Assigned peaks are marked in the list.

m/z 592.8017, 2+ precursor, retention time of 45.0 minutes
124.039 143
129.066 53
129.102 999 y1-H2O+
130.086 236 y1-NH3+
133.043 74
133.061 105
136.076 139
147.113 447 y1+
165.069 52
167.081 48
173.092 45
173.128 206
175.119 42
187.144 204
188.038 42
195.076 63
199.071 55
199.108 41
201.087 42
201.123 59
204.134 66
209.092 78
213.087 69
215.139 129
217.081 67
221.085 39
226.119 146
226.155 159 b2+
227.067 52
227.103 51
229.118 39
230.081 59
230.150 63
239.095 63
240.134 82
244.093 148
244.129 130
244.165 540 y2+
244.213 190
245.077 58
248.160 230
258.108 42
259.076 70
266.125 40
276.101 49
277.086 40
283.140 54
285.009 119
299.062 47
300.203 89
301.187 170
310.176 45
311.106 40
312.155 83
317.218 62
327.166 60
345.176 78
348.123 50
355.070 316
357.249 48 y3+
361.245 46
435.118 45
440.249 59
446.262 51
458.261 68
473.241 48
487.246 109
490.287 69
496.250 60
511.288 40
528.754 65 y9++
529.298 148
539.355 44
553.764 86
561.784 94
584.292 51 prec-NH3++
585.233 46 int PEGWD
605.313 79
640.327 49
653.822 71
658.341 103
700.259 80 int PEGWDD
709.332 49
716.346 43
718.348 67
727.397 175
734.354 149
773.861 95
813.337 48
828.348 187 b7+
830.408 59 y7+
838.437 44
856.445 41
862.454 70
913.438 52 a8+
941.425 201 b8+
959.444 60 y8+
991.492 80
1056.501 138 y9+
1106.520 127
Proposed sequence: KPEGWDDIPK (prob. 99%)
Modifications: none | Formula: C54H81N13O17 | Monoisotopic mass: 1183.5873 Da | Share of listed intensity explained: 33% | Cleavages seen: 6 of 9 | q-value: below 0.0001 | Source protein: Calreticulin (CRT, P83003) | Measured neutral mass: 1183.589 Da

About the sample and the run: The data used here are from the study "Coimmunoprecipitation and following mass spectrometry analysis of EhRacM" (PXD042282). Species: Entamoeba histolytica HM-1:IMSS. The sample: strain: HM-1:IMSS; material: trophozoites; genotype: empty vector (pEhEx-HA mock); treatment: DSP crosslinking; medium: BIS medium; extract: anti-HA co-immunoprecipitation eluate. The proteins underwent trypsin digestion. What were the spectra measured on? Orbitrap Fusion Lumos.